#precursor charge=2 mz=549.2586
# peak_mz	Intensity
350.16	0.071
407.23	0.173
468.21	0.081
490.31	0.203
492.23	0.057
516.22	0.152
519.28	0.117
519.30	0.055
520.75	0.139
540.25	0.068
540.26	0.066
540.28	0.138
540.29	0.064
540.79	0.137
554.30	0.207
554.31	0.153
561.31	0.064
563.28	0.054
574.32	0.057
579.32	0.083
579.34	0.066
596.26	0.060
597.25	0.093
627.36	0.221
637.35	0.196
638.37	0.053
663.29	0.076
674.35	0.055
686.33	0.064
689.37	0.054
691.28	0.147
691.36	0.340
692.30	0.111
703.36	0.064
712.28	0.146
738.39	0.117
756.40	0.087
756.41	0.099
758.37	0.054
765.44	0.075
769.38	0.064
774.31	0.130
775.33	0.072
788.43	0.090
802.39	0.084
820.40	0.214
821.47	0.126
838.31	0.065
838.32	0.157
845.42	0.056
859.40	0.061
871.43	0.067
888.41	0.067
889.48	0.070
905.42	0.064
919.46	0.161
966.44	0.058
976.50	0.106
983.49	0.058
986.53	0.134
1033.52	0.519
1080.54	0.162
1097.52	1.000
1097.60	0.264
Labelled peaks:
- y(3), 407.23
- y(4)-CH4SO, 490.31
- y(7)^2, 492.23
- y(8)^2, 520.75
- parent-H2O^2, 540.26
- y(4), 554.30
- y(5)-CH4SO, 627.36
- a(6), 663.29
- b(6), 691.28
- y(5), 691.36
- y(6)-CH4SO, 756.40
- y(6)-H2O, 802.39
- y(6), 820.40
- b(7), 838.32
- y(7)-CH4SO, 919.46
- y(7)-NH3, 966.44
Peptide candidates:
1. GGYEHFM[Oxidation]LK (confident)
Elemental formula: C50H72N12O14S
Calculated mass: 1096.5012 Da
Precursor mass error: +1.3 ppm
Share of listed intensity explained: 29%
Protein's organism: Chryseobacterium nematophagum
Precursor neutral mass: 1096.503 Da

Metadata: Organism(s): Chryseobacterium nematophagum. Peptides were generated by digestion with trypsin. Instrument used: timsTOF HT.